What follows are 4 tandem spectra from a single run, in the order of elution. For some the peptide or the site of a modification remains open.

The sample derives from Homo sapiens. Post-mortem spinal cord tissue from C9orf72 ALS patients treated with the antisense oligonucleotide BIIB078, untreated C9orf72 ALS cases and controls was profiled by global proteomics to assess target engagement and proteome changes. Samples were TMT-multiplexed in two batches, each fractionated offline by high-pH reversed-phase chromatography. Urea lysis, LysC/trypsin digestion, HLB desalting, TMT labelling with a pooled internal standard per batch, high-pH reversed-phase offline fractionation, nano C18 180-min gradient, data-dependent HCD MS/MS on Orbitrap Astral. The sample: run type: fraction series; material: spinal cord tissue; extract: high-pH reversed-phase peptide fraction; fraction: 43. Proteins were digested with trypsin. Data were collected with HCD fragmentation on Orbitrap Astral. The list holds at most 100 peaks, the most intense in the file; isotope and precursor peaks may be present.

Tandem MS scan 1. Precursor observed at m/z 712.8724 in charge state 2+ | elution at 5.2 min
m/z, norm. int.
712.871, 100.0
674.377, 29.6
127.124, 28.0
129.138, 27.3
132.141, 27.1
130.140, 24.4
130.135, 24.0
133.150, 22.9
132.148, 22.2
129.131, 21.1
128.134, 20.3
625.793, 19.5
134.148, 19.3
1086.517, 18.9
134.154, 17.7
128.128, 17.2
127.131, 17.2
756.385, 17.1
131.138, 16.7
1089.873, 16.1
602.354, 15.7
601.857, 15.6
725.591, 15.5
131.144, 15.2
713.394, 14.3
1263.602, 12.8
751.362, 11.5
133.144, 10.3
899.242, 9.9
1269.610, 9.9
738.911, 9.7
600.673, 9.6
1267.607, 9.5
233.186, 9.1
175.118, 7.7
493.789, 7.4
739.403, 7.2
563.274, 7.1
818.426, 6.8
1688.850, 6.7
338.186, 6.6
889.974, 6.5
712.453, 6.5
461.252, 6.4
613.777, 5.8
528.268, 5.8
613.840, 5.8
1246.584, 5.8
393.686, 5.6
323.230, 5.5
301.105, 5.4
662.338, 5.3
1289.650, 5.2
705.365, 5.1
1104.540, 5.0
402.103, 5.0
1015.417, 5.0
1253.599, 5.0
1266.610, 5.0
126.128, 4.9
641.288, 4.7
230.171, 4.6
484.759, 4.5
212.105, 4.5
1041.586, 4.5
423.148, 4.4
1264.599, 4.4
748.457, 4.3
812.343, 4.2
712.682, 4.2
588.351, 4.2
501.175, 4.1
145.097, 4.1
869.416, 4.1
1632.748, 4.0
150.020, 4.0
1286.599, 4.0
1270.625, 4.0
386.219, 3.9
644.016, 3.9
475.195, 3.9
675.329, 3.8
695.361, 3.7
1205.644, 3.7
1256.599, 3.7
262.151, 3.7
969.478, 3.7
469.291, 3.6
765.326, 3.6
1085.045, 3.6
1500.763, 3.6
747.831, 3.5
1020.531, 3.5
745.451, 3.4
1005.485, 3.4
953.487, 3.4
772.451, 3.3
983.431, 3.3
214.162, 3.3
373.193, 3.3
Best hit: [TMTpro]-EMADIVEASR
ID confidence: 0.90
Close rivals: n/a
Theoretical neutral mass: 1423.7302 Da
Precursor mass error: +0.1 ppm
Precursor neutral mass: 1423.730 Da
Ion assignments: 175.12 (y1+), 262.15 (y2+), 674.38 (y6+), 751.36 (b4+), 712.87 (precursor++), 126.13 (reporter ion), 127.12 (reporter ion), 127.13 (reporter ion), 128.13 (reporter ion), 128.13 (reporter ion), 129.13 (reporter ion), 129.14 (reporter ion), 130.14 (reporter ion), 130.14 (reporter ion), 131.14 (reporter ion), 131.14 (reporter ion), 132.14 (reporter ion), 132.15 (reporter ion), 133.14 (reporter ion), 133.15 (reporter ion), 134.15 (reporter ion), 134.15 (reporter ion)

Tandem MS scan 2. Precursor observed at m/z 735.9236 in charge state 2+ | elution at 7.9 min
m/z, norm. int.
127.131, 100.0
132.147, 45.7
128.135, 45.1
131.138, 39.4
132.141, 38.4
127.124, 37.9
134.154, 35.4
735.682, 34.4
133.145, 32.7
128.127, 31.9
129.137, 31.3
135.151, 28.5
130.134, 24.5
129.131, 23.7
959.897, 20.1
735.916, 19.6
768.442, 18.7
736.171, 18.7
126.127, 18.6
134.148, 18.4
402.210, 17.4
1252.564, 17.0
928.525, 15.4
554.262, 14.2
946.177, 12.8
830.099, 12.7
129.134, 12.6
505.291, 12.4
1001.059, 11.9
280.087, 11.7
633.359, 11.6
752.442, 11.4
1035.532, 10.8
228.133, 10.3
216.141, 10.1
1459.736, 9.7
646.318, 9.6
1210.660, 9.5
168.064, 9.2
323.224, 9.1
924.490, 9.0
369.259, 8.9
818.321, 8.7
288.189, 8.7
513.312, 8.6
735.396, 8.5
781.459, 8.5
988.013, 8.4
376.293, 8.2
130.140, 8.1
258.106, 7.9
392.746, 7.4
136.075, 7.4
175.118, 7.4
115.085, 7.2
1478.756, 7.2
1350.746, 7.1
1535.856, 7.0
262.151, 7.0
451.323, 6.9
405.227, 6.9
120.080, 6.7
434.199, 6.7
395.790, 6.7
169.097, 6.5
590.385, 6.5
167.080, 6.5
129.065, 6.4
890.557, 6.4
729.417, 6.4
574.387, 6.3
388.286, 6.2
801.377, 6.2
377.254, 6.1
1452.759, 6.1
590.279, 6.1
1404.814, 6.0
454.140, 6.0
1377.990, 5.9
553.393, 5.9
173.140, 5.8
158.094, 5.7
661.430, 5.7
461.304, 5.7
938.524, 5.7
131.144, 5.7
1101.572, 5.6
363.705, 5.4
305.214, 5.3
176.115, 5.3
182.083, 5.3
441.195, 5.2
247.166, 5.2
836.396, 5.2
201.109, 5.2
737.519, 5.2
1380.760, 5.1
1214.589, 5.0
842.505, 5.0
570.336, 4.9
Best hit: no reliable match
Precursor neutral mass: 1469.833 Da

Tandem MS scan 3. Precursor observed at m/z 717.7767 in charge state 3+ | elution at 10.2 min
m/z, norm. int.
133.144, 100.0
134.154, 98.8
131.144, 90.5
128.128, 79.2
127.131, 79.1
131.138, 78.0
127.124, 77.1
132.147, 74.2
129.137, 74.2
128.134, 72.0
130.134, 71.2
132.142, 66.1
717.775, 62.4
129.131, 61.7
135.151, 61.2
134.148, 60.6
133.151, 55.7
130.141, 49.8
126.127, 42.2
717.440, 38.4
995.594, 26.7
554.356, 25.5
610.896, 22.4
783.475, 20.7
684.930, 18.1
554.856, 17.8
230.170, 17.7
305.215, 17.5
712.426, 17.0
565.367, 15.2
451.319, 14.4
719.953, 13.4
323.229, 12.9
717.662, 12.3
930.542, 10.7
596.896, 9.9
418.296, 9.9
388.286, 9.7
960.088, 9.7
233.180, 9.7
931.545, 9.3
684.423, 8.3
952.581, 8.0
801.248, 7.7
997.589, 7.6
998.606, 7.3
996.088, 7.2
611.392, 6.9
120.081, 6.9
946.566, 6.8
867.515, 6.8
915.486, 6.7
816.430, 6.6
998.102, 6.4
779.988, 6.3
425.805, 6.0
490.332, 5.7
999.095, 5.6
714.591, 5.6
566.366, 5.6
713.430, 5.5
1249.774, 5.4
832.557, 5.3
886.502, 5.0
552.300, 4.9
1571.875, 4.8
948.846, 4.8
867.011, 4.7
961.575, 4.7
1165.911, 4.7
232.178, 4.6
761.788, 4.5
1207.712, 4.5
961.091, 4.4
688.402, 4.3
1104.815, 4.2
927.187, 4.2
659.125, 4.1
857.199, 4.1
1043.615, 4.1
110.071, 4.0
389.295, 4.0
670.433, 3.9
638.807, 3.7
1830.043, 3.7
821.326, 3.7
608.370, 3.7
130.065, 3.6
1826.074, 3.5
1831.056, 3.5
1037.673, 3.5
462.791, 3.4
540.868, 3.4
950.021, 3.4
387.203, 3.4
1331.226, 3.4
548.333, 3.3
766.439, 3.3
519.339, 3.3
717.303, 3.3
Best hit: unassigned
Precursor neutral mass: 2150.308 Da

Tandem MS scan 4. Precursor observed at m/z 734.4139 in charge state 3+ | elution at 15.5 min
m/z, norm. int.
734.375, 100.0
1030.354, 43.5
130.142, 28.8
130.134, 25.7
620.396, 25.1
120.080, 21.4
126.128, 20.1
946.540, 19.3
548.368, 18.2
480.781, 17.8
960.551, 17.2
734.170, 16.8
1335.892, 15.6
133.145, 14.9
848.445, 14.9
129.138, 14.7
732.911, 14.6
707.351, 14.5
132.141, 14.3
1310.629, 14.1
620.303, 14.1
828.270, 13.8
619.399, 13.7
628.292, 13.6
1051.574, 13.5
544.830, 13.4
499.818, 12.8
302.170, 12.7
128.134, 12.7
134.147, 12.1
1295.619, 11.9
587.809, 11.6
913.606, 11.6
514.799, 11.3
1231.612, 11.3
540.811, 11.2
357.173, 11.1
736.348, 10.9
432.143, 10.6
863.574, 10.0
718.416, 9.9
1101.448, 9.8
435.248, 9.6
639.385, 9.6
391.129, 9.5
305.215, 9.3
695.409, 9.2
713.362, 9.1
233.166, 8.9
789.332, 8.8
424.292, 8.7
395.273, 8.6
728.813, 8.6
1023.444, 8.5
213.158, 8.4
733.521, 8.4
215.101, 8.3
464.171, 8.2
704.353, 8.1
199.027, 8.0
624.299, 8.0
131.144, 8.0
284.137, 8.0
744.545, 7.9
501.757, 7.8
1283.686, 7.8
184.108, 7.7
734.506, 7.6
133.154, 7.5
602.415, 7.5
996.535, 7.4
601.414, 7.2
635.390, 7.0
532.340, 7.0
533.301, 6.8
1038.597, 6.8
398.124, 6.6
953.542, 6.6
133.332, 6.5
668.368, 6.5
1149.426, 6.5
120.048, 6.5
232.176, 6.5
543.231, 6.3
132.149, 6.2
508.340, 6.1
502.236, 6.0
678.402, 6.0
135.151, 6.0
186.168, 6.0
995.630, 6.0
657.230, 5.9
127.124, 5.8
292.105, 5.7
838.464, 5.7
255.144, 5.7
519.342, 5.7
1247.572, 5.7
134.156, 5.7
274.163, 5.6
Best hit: [TMTpro]-TLTPWGVFLENMGK[TMTpro]
ID confidence: 0.90
Close rivals: n/a
Theoretical neutral mass: 2200.2211 Da
Precursor mass error: -0.6 ppm
Precursor neutral mass: 2200.220 Da
Ion assignments: 508.34 (y2+), 639.39 (y3+), 519.34 (b2+), 620.40 (b3+), 960.55 (b6+), 120.08 (immonium F), 305.22 (cleaved tag), 126.13 (reporter ion), 127.12 (reporter ion), 128.13 (reporter ion), 129.14 (reporter ion), 130.13 (reporter ion), 130.14 (reporter ion), 131.14 (reporter ion), 132.14 (reporter ion), 132.15 (reporter ion), 133.15 (reporter ion), 133.15 (reporter ion), 134.15 (reporter ion), 134.16 (reporter ion), 135.15 (reporter ion)